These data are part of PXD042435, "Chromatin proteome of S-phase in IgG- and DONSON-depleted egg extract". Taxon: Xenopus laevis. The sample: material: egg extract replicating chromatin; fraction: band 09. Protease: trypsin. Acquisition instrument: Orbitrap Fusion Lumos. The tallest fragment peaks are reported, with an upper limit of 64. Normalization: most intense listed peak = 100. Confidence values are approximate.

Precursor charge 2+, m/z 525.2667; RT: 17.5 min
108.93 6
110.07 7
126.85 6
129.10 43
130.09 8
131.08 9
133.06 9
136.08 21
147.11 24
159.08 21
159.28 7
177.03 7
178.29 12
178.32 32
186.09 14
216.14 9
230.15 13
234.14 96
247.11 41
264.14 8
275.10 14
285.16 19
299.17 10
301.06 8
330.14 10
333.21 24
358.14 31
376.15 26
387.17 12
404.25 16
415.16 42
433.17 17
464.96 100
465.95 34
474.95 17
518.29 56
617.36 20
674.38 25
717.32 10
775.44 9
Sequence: (-17.03)-QYTGVNAVSK (prob. 99%)
Modifications: cyclisation to pyroglutamate on the N-terminus | Molecular formula: C46H72N12O16 | Precursor mass error: -0.1 ppm | Share of listed intensity explained: 66% | Protein match: Actin-related protein 3-B (actr3-b, A0A1L8EV45) | Protein positions: 255-264 | Species: Xenopus laevis
What each peak is:
234.14,y2
518.29,y5
129.10,y1-H2O
415.16,b4-H2O
247.11,a2
358.14,b3-H2O
376.15,b3
674.38,y7
333.21,y3
147.11,y1
136.08,immonium Y
159.08,int. TG
617.36,y6
285.16,int. VNA
433.17,b4
404.25,y4
275.10,b2
186.09,int. NA
717.32,b7
216.14,y2-H2O
131.08,int. TG-CO
130.09,y1-NH3